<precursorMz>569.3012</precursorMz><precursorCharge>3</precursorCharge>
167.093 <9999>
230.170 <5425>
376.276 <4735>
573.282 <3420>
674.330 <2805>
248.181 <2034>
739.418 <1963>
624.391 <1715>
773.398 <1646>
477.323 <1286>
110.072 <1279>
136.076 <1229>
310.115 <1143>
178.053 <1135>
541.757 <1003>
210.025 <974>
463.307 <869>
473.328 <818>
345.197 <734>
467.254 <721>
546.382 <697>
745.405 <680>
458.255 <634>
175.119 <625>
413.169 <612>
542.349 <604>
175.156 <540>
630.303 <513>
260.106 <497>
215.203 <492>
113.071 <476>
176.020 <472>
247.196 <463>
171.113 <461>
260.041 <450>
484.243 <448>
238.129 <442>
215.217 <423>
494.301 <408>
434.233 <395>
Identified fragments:
230.170,tag ion
376.276,y1
573.282,b3
674.330,b4
739.418,y4
624.391,y3
773.398,b5
477.323,y2
110.072,imm H
541.757,b7++
467.254,y5++
745.405,a5
458.255,b2
484.243,b6++
Best hit: (tmt)-NNDTVH(cam)DFTK(tmt)
Reliability: 90%
Intensity explained: 50%
Cleavages seen: 8 of 9
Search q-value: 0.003
Precursor neutral mass: 1704.882 Da
Residues whose order the peaks leave open: N1-N2

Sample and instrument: Digested with trypsin.